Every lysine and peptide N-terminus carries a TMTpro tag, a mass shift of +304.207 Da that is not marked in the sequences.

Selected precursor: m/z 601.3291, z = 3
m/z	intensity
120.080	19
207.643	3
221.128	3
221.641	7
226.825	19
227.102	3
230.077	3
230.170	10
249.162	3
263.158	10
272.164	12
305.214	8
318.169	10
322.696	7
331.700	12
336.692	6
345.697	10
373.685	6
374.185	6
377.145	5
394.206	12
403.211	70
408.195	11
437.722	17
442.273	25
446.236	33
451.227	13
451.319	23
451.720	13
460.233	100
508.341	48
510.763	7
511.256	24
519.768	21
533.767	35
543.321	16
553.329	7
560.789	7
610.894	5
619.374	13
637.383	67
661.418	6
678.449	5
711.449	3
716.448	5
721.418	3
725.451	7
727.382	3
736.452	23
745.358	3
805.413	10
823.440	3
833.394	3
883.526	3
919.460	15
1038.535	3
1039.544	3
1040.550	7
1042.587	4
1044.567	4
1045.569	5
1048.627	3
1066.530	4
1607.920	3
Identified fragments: 451.319 -> y1 +K, 508.341 -> y2 +G, 637.383 -> y3 +E, 736.452 -> y4 +V, 883.526 -> y5 +F, 442.273 -> b1 +H, 221.641 -> b1 2+, 543.321 -> b2 +T, 272.164 -> b2 2+, 345.697 -> b3 2+ +F, 805.413 -> b4 +D, 403.211 -> b4 2+, 919.460 -> b5 +N, 460.233 -> b5 2+, 1066.530 -> b6 +F, 533.767 -> b6 2+, 619.374 -> y3-H2O, 263.158 -> b2-H2O 2+, 336.692 -> b3-H2O 2+, 394.206 -> b4-H2O 2+, 451.227 -> b5-H2O 2+, 451.720 -> b5-NH3 2+, 1038.535 -> a6, 230.077 -> int. DN, 377.145 -> int. FDN, 120.080 -> imm F, 305.214 -> intact tag, 1039.544 -> a6 iso1
What it could be:
1. HTFDNFVEGK - very strong, 99%
Modified residues: only the fixed ones | Elemental formula: C70[13C]14H126N16[15N]4O23 | Theoretical neutral mass: 1800.9656 Da | Precursor mass error: -0.1 ppm | Explained intensity: 67% | Bonds covered: 9 of 9 | Neutral mass: 1800.965 Da

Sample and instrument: Enzymatic digestion was performed using trypsin. What were the spectra measured on? Orbitrap Fusion Lumos.